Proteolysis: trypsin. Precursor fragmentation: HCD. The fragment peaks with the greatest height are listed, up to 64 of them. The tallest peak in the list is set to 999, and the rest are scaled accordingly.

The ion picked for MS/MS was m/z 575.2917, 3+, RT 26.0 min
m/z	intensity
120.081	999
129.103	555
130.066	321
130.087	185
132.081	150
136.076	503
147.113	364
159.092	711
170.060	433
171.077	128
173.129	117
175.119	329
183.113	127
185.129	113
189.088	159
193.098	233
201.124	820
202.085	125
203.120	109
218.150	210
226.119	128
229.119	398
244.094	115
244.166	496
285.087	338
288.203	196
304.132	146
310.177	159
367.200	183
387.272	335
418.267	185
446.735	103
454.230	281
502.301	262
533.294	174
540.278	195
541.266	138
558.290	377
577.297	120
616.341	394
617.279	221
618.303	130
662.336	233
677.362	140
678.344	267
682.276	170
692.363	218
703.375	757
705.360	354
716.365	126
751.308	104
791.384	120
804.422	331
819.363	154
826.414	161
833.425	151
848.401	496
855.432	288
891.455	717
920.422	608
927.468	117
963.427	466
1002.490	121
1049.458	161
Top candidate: KVDQSFQSTSNDVIR
Reliability: secure
PTMs: none
Chemical formula: C72H118N22O27
Bond coverage: 10 of 14
Neutral mass: 1722.853 Da
Order not shown by the fragments: K1-S5
Fragment matches: 120.08 imm. F, 175.12 y1, 288.20 y2, 387.27 y3, 454.23 b4-NH3, 502.30 y4, 540.28 b5-H2O, 541.27 b5-NH3, 558.29 b5, 616.34 y5, 618.30 y11-H2O^2, 677.36 a6, 703.38 y6, 705.36 b6, 804.42 y7, 833.43 b7, 891.46 y8, 1002.49 y9-NH3